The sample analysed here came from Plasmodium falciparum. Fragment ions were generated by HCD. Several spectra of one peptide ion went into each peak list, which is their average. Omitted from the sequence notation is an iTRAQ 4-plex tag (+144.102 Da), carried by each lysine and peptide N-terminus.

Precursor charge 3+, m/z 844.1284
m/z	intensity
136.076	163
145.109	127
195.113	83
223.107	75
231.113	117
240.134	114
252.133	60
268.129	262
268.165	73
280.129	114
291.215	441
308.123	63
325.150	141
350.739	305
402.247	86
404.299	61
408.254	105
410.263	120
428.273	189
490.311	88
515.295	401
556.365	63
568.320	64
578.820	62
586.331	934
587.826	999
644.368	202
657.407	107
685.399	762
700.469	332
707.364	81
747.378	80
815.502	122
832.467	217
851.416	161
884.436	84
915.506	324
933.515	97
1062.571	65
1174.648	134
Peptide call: IEQAVFTFYLPFDDKHK, 0.99
Mods: only the fixed ones; Elemental formula: C113[13C]9H180N25[15N]3O30; Calculated mass: 2529.3633 Da; Bonds covered: 11 of 16; Order not shown by the fragments: I1-Q3, F8-Y9, P11-D13
Peak annotations:
mz,ion
136.076,imm(Y)
145.109,intact tag
291.215,y1
350.739,y3²⁺
408.254,y4²⁺
410.263,y2-H2O
428.273,y2
515.295,b3
568.320,b4-H2O
578.820,y7-H2O²⁺
586.331,b4
587.826,y7²⁺
644.368,y8²⁺
657.407,a5
685.399,b5
700.469,y3
747.378,int(PFDDK)
815.502,y4
832.467,b6
884.436,int(PFDDKH)
915.506,b7-H2O
933.515,b7
1062.571,b8-H2O
1174.648,y7